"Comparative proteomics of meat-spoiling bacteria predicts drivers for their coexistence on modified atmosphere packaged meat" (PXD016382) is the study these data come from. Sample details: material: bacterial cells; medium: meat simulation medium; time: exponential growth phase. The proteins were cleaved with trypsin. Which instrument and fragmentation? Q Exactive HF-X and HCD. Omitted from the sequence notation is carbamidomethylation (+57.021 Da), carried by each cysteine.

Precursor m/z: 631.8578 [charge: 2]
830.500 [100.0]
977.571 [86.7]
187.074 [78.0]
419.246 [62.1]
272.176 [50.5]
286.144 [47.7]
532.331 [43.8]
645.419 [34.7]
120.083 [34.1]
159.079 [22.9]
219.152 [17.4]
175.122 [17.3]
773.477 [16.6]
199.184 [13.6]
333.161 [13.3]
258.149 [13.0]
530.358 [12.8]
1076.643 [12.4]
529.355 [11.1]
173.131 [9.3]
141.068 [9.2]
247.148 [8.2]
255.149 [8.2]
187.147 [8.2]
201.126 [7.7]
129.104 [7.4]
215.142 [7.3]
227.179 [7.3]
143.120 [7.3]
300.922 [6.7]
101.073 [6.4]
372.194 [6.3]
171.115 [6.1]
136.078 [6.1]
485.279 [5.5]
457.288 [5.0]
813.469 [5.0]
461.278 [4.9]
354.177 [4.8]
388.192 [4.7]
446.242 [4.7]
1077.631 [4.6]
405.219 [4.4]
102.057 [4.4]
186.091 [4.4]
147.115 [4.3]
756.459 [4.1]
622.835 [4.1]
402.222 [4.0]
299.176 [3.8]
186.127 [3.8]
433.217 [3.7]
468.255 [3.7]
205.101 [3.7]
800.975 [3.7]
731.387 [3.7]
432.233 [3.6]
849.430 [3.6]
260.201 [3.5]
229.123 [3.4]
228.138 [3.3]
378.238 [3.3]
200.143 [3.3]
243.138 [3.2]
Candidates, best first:
  GEVFGQILFPR (very high, 99%)
Calculated mass: 1261.6819 Da; Precursor mass error: +15.1 ppm; Measured neutral mass: 1261.701 Da
Interpreted peaks: 101.073 -> Q immonium, 102.057 -> E immonium, 120.083 -> F immonium, 159.079 -> a2, 175.122 -> y1, 186.091 -> internal GQ, 187.074 -> b2, 199.184 -> internal IL-CO, 201.126 -> internal EV-CO, 205.101 -> internal FG, 219.152 -> internal VF-CO, 227.179 -> internal IL, 229.123 -> internal EV, 247.148 -> internal VF, 255.149 -> y2-NH3, 258.149 -> a3, 272.176 -> y2, 286.144 -> b3, 299.176 -> internal GQI, 333.161 -> internal FGQ, 402.222 -> y3-NH3, 405.219 -> a4, 419.246 -> y3, 432.233 -> internal VFGQ, 433.217 -> b4, 532.331 -> y4, 645.419 -> y5, 731.387 -> b7, 756.459 -> y6-NH3, 773.477 -> y6, 813.469 -> y7-NH3, 830.500 -> y7, 977.571 -> y8, 1076.643 -> y9